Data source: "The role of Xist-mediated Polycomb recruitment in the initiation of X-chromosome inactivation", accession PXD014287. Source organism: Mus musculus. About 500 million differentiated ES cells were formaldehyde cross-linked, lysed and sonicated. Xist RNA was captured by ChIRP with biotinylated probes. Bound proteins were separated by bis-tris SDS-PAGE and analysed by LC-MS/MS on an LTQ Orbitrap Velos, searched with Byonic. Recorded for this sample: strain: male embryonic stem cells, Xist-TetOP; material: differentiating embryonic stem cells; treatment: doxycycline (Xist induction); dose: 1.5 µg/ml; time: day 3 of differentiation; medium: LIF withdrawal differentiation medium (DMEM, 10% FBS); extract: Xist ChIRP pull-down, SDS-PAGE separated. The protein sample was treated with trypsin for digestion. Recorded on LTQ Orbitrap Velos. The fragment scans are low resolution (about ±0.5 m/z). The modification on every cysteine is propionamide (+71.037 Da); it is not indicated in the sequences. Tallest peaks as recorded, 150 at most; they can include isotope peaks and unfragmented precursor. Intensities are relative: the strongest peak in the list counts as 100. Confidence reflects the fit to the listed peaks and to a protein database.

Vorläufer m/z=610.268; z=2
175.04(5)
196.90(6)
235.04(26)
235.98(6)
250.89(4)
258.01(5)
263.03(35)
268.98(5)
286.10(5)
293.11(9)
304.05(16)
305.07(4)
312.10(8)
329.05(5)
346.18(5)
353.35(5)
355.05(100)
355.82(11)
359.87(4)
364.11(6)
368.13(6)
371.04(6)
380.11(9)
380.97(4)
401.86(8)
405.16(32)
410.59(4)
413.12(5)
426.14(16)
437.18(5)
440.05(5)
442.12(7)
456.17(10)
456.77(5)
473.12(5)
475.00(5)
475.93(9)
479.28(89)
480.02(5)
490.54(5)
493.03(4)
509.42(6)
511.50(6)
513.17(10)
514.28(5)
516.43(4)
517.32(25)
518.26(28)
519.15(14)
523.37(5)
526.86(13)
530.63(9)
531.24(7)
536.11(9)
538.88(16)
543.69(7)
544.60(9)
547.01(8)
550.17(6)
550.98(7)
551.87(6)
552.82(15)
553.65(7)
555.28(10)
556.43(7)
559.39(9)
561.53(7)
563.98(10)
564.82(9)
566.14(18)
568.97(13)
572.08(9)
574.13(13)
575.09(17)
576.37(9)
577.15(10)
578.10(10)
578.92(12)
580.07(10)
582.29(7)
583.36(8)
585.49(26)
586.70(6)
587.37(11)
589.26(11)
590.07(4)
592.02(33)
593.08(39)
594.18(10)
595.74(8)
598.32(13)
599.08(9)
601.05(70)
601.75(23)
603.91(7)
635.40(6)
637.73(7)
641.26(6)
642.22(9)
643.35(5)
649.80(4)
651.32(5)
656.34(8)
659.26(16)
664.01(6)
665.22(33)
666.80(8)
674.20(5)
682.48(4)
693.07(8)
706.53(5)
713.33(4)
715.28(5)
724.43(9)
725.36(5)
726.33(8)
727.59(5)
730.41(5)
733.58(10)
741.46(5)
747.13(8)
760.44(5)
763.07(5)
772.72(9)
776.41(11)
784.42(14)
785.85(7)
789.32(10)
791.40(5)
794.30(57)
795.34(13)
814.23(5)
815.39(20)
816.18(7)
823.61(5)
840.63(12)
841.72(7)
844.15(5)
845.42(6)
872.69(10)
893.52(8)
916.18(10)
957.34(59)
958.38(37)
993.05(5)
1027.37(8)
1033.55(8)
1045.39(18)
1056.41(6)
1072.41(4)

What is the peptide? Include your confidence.
DFYEM(ox)LTER
ID confidence: 0.99

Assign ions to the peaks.
175.04: y1; 235.04: a2; 263.03: b2; 286.10: y2-H2O; 304.05: y2; 405.16: y3; 426.14: b3; 479.28: y7 2+; 518.26: y4; 552.82: y8 2+; 555.28: b4; 601.05: parent-H2O 2+; 665.22: y5; 794.30: y6; 795.34: y6 iso1; 815.39: b6; 957.34: y7; 958.38: y7 iso1; 1027.37: b8-H2O; 1045.39: b8

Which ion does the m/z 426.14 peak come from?
Ion b3 is the peak at m/z 426.14: the first 3 residues (DFY), charge 1+.